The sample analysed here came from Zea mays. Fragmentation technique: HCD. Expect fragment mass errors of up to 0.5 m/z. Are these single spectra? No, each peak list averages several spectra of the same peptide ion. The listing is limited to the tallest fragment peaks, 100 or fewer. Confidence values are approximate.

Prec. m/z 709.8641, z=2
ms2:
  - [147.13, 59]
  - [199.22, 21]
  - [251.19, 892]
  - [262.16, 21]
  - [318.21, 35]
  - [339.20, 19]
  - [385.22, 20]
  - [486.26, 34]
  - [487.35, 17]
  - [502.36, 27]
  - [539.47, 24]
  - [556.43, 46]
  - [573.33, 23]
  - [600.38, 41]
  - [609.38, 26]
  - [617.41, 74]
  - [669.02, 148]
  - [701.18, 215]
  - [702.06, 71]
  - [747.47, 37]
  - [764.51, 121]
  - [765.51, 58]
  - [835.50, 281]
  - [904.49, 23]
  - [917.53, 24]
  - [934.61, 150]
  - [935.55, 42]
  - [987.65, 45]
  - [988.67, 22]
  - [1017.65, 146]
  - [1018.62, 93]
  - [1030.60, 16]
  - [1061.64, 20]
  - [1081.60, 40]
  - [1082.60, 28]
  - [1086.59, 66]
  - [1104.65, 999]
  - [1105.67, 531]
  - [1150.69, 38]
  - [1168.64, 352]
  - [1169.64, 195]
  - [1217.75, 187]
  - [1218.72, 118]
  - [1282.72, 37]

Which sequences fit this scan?
HLSM[+15.9949]VAFNNITR 99%

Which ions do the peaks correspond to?
251.19 = b2+, 486.26 = y4-NH3+, 556.43 = a5+, 600.38 = y5-NH3+, 617.41 = y5+, 701.18 = p-H2O++, 747.47 = y6-NH3+, 764.51 = y6+, 765.51 = y6+ isotope, 835.50 = y7+, 917.53 = y8-NH3+, 934.61 = y8+, 935.55 = y8+ isotope, 1030.60 = b9+, 1081.60 = y9+, 1082.60 = y9+ isotope, 1150.69 = y10-H2O+, 1168.64 = y10+, 1169.64 = y10+ isotope

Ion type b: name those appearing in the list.
b2 and b9.

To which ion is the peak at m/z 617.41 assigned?
The ion y5+ accounts for m/z 617.41: the last 5 residues (NNITR), charge 1+.

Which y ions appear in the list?
y5, y6, y7, y8, y9 and y10.